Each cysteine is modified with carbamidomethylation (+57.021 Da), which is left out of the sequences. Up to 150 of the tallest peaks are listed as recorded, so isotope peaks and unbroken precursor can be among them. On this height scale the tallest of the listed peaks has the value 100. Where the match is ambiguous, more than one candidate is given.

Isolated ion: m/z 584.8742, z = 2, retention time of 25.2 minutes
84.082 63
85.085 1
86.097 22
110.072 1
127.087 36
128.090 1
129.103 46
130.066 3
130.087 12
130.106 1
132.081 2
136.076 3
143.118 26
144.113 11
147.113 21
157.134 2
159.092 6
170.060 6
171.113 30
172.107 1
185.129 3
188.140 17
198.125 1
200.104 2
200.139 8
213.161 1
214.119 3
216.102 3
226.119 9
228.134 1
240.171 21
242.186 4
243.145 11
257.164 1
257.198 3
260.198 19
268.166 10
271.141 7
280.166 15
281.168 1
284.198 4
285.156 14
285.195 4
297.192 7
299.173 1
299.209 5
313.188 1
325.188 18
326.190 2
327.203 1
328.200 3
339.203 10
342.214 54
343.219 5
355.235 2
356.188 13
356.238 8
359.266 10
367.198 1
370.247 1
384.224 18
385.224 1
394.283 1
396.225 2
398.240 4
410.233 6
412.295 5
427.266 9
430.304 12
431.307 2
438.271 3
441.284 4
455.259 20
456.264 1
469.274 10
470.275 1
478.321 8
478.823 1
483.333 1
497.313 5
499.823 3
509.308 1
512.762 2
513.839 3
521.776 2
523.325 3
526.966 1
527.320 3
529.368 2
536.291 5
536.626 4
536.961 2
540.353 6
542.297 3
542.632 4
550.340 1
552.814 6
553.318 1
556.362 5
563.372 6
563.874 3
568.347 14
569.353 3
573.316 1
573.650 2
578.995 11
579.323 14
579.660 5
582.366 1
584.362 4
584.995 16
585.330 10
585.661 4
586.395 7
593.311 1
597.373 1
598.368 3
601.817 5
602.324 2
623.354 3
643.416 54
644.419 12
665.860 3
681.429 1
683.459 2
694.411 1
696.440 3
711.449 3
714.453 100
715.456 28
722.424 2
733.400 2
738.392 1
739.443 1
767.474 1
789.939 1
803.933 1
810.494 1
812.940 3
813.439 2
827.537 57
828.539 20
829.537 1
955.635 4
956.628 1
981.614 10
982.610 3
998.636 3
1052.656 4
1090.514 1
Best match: VAK(carb)LAGGVAVIK [75%]; (carb)-VAKLAGGVAVIK [15%]
Measured neutral mass: 1167.734 Da
Peak assignments, assuming the first: 714.45 is y8 | 84.08 is immonium K-NH3 | 827.54 is y9 | 643.42 is y7 | 342.21 is b3 | 129.10 is y1-H2O | 171.11 is b2 | 715.46 is y8 isotope | 143.12 is a2 | 86.10 is immonium L/I | 147.11 is y1 | 828.54 is y9 isotope | 260.20 is y2 | 325.19 is b3-NH3 | 285.16 is internal-AGGV | 430.30 is y4 | 644.42 is y7 isotope | 130.09 is y1-NH3 | 243.15 is internal-AK(carb) | 359.27 is y3 | 981.61 is y10-NH3 | 427.27 is internal-AK(carb)LA | 412.30 is y4-H2O | 343.22 is b3 isotope | 284.20 is internal-AVI | 242.19 is y2-H2O | 1052.66 is y11-NH3 | 285.20 is internal-K(carb)L | 982.61 is y10-NH3 isotope | 257.20 is internal-K(carb)L-CO | 438.27 is b4-NH3 | 214.12 is internal-GGV | 185.13 is internal-LA | 499.82 is y10 2+ | 998.64 is y10 | 711.45 is a8 | 623.35 is b7-NH3 | 157.13 is internal-LA-CO | 326.19 is b3-NH3 isotope | 529.37 is y5 | 722.42 is b8-NH3 | 431.31 is y4 isotope | 130.11 is y1-H2O isotope | 85.09 is immonium K-NH3 isotope | 509.31 is b5-NH3 | 829.54 is y9 2nd isotope | 213.16 is internal-VI | 327.20 is internal-GVAV | 299.17 is internal-LAGG | 228.13 is internal-GVA | 739.44 is b8

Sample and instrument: Proteins were digested with trypsin. MS/MS on Q Exactive, fragmentation by HCD.